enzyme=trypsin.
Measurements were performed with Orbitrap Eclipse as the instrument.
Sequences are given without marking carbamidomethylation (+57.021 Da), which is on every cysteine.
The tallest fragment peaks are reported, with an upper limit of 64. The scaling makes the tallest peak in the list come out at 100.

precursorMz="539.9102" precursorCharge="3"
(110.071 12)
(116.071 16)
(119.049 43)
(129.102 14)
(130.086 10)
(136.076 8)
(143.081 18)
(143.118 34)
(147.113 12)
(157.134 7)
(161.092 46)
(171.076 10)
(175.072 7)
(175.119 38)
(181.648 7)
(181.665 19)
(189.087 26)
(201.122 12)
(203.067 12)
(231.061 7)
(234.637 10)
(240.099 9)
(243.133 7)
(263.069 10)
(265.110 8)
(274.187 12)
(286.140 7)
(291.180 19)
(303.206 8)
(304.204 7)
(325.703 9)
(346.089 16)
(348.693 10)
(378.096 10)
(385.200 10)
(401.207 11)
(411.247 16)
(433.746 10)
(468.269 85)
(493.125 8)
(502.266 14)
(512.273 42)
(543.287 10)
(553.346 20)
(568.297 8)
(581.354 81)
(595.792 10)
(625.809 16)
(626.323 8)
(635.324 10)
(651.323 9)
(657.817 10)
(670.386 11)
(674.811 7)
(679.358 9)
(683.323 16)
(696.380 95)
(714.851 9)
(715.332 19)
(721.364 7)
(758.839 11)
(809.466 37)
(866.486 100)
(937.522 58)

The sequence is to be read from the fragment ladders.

The precursor ion at m/z 539.9102 carries charge 3+, so its neutral mass is 1616.709 Da.

The y ions, taken from the C-terminus, build up from water plus a proton (19.018):
y1 175.119: +156.101 = R
y2 274.187: +99.068 = V
y3 411.247: +137.060 = H
y4 468.269: +57.022 = G
y5 581.354: +113.085 = L/I
y6 696.380: +115.026 = D
y7 809.466: +113.086 = L/I
y8 866.486: +57.020 = G
y9 937.522: +71.036 = A
From the last y ion up to MH+: 680.19 = a gap of unknown composition

These steps get as far as (680.19 Da)AGLDLGHVR, leaving the gaps open. Read L as L or I.

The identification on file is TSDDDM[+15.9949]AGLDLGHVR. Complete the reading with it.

TSDDDM[+15.9949] weighs 680.196, for the gap of 680.19.
Total: 1616.710 Da calculated, 1616.709 Da from the precursor.

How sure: very strong, 99%
Annotated peaks: y1 (175.12), y2 (274.19), y3 (411.25), y4 (468.27), y4^2 (234.64), y5 (581.35), y5^2 (291.18), y6 (696.38), y6^2 (348.69), y7 (809.47), y8 (866.49), y8^2 (433.75), y9 (937.52), y14^2 (758.84), b2 (189.09), y6-NH3 (679.36), b2-H2O (171.08), a2 (161.09), int SD-CO (175.07), int SD (203.07), int DD (231.06), int DM[+15.9949] (263.07), int GLD (286.14), int DDD (346.09), int DDM[+15.9949] (378.10), int DDDM[+15.9949] (493.13), Imm-H (110.07)